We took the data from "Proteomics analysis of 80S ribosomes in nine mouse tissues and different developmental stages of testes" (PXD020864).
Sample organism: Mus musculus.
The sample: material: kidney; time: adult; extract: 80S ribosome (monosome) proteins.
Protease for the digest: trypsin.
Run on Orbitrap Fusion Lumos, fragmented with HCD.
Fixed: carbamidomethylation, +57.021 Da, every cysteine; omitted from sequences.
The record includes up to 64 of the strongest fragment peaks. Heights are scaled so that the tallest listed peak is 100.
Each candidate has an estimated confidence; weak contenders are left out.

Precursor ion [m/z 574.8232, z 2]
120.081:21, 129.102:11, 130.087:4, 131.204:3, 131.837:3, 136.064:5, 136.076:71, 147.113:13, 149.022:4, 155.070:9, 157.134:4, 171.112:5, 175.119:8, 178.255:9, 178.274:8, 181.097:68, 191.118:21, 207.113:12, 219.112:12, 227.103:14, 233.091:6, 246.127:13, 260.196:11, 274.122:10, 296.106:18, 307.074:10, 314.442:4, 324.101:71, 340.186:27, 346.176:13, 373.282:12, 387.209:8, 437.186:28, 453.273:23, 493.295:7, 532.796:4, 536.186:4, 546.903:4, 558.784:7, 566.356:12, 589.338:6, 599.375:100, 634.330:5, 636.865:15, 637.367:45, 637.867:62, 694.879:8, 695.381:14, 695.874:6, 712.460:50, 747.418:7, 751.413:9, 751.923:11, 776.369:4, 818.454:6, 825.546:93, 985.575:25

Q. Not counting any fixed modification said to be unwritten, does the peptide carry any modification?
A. Modifications to report: none.

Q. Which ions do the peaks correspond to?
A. y1 (147.113), y2 (260.196), y3 (373.282), y5 (599.375), y6 (712.460), y7 (825.546), y8 (985.575), y8(2+) (493.295), b2 (324.101), b3 (437.186), b6 (776.369), y1-H2O (129.102), y1-NH3 (130.087), a2 (296.106), int. PE (227.103), int. CL-CO (246.127), int. CL (274.122), int. LPE (340.186), int. CLL (387.209), int. LLPE (453.273), Y immonium (136.076)

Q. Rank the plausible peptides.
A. YCLLPEILK
Probability correct: 99%
Other contenders: none found